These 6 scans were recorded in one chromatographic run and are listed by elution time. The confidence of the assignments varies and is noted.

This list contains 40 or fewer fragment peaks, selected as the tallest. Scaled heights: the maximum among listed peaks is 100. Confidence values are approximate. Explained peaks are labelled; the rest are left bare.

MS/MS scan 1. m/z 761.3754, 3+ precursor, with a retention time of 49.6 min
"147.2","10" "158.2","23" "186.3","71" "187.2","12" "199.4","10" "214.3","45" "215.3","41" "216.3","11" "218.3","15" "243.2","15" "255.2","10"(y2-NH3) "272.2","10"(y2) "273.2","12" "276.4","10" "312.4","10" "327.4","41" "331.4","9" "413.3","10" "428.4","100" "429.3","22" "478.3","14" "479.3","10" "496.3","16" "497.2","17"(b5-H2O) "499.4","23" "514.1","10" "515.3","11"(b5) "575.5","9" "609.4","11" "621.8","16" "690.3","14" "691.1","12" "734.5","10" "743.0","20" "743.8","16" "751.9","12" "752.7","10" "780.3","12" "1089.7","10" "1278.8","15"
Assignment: MQSAPLEQPAKRPRC(+57.02)DGSPR as its M+1 isotope
Probability: 25%
Alternatives: SNLNTSGKTTSSTDGPK(+43.01)FPGDK, probability 5%; SNLNTSGKTTSSTDGPKFPGDK(+43.01), probability 5%

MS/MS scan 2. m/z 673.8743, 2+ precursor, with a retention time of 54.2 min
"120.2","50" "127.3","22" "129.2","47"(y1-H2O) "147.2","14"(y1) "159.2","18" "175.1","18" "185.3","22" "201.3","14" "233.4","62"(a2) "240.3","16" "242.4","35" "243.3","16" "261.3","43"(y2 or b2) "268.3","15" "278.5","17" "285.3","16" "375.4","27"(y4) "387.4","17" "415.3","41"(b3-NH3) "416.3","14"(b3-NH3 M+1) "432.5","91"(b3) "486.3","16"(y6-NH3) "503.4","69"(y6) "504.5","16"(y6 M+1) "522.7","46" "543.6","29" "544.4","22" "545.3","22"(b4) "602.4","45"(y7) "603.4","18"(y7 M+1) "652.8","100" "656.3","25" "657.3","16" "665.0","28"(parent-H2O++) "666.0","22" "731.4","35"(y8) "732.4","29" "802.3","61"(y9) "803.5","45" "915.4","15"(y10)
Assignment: FLK(+43.01)IAEVGAGGNK
Probability: 85%
Alternatives: n/a
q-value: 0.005

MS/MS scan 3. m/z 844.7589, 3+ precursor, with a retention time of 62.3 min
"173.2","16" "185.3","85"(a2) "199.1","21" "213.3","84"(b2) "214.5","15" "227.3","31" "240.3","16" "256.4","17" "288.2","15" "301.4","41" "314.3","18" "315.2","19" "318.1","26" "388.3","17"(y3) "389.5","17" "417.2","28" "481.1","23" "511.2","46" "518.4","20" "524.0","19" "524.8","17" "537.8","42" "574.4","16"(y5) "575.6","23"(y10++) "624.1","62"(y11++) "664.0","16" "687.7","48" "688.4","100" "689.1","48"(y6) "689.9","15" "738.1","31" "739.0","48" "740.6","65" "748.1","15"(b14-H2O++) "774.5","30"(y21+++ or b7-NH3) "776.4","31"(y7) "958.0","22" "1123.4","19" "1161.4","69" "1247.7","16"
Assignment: VIPSQEHLDGPLPEPFSN(+0.98)GEIQK
Probability: 80%
Alternatives: VIPSQEHLDGPLPEPFSNGEIQ(+0.98)K, probability 10%
The site of the modification is ambiguous.
Protein: Na(+)/H(+) exchange regulatory cofactor NHE-RF1 (Nherf1, P70441)
Residues: 239-261

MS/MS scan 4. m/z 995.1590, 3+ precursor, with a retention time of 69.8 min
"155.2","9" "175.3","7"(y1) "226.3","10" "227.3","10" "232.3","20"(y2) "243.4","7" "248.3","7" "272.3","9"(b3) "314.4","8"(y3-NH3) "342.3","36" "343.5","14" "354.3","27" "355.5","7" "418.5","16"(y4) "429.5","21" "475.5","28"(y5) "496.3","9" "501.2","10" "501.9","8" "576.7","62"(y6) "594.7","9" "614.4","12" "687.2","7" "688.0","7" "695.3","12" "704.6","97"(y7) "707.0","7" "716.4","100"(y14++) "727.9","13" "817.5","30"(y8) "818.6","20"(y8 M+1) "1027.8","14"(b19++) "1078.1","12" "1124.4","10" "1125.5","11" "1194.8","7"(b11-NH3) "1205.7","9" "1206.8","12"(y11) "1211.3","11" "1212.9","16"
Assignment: GLTMLDHEQVSPEDPGAQ(+0.98)FLIQTGSVGR
Probability: 75%
Alternatives: GLTMLDHEQVSPEDPGAQFLIQTGSVGR as its M+1 isotope, probability 15%
Protein: SUMO-activating enzyme subunit 1 (Sae1, Q9R1T2)
Residues: 66-93

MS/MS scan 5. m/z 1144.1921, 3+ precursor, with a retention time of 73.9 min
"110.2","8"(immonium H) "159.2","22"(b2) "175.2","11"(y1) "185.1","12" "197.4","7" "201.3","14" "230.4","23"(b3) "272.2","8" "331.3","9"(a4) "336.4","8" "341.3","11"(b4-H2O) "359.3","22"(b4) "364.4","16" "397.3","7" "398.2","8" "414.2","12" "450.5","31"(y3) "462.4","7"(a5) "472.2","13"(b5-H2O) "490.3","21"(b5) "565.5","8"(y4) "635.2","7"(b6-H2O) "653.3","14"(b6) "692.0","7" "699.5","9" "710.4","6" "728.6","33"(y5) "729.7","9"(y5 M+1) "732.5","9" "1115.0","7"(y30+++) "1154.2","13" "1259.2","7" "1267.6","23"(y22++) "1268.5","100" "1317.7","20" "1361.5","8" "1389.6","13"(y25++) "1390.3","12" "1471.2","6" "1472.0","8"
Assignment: SAAEMYGSVPEHPSPSPLLSSSFDLDYDFQR as its M+1 isotope
Probability: 75%
Alternatives: n/a

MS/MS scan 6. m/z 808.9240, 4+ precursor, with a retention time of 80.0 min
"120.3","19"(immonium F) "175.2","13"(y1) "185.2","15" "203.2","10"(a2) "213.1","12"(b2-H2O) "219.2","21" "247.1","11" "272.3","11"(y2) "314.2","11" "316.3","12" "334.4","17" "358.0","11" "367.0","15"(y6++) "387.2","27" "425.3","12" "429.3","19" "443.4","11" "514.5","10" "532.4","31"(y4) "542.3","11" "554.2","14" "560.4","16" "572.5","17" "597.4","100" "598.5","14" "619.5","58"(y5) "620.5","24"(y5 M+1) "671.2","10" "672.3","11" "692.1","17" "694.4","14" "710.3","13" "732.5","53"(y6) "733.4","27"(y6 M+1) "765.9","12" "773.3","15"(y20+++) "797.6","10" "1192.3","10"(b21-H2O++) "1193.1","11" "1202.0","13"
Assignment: ETETEVLLLEHDVPHQPFSQAVLSFLPR as its M+1 isotope
Probability: 85%
Alternatives: n/a
Protein: Exosome complex exonuclease RRP44 (Dis3, Q9CSH3)
Residues: 427-454

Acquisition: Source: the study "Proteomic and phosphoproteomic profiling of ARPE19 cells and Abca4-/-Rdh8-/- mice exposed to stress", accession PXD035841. The study's record names Homo sapiens and Mus musculus. Sample details: genotype: Abca4-/-Rdh8-/- double knockout; material: retina. The proteins had been digested by trypsin. Spectra were acquired by HCD fragmentation; the instrument was Orbitrap Fusion Lumos. MS2 resolution: low (0.5 m/z tolerance).